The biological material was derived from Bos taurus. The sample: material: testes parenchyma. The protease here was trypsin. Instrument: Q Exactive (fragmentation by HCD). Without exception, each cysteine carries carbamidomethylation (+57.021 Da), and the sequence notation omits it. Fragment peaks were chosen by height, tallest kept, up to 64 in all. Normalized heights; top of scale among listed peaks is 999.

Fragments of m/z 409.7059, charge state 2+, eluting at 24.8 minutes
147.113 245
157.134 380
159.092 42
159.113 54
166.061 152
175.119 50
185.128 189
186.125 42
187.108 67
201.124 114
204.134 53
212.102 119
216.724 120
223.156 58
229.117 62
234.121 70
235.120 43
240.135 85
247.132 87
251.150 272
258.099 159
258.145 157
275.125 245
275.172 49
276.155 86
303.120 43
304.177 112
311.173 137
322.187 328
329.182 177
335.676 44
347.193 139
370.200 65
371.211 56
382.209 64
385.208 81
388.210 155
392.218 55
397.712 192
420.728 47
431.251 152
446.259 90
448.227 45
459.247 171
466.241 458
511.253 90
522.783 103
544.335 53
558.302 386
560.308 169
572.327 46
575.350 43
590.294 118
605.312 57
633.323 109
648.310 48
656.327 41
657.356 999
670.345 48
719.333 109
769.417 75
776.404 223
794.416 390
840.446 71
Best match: VEEWAGK
Probability: 0.90
Modifications: none | Elemental formula: C37H55N9O12 | Cleavages seen: 5 of 6 | Protein match: Pre-B-cell leukemia transcription factor-interacting protein 1 (PBXIP1, A6QLY7) | Neutral mass: 817.397 Da | Order not fixed by the main ion series: E3-W4
Ion assignments: 147.113 (y1) | 204.134 (y2) | 275.172 (y3) | 590.294 (y5) | 719.333 (y6) | 229.117 (b2) | 186.125 (y2-H2O) | 187.108 (y2-NH3) | 258.145 (y3-NH3) | 201.124 (a2) | 159.092 (imm W)